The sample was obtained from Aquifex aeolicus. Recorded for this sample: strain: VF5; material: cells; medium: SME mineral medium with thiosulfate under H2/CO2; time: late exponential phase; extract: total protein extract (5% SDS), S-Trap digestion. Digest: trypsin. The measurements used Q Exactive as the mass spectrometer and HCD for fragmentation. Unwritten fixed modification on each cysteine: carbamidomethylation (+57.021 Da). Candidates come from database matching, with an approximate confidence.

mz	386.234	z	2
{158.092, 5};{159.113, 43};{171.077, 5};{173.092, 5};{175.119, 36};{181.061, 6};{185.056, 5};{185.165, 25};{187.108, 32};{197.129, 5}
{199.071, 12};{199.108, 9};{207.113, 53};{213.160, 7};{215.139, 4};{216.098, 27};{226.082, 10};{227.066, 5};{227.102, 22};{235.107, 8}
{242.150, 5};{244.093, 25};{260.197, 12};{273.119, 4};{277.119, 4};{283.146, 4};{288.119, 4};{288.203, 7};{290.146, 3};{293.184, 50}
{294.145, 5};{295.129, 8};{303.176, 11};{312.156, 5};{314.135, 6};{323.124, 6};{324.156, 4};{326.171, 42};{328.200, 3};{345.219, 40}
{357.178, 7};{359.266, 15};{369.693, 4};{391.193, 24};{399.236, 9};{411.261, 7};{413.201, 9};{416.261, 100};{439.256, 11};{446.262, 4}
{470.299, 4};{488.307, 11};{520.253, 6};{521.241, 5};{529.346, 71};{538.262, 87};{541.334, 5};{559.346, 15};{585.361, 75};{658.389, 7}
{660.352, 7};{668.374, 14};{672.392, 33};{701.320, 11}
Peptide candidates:
* VSPEVLK (0.99)
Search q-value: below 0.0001 | Protein: Thiol:disulfide interchange protein (dsbC, O67863) | Residues: 97-103 | Observed mass: 770.453 Da | Residues the ladder does not order: L6-K7
Peak identities: y5 (585.36) | y5++ (293.18) | a2 (159.11) | int PEV (326.17) | y6 (672.39) | b2 (187.11) | y3 (359.27) | y2 (260.20) | int PEVL (439.26) | y4 (488.31) | b4 (413.20) | int SPE (314.14) | y4-H2O (470.30)
Likely also present: NEIAGLR (2+), giving y1 (175.12) | b2 (244.09) | y2 (288.20) | b3 (357.18) | y4 (416.26) | y5 (529.35) | y6 (658.39)